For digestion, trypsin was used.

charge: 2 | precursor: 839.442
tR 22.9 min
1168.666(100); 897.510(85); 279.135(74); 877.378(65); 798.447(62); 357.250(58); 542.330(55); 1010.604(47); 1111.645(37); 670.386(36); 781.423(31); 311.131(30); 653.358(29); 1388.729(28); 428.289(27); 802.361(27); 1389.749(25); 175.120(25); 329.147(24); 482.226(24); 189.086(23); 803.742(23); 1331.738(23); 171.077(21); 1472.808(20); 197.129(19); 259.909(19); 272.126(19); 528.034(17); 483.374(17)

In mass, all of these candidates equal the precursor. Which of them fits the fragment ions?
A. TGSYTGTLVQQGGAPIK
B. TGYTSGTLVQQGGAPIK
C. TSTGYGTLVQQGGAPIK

TSTGYGTLVQQGGAPIK, option C.

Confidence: 99%
Fragment annotation:
171.077	b2-H2O
189.086	b2
272.126	b3-H2O
329.147	b4-H2O
357.250	y3
428.289	y4
542.330	y6
653.358	y7-NH3
670.386	y7
781.423	y8-NH3
798.447	y8
897.510	y9
1010.604	y10
1111.645	y11
1168.666	y12
1331.738	y13
1388.729	y14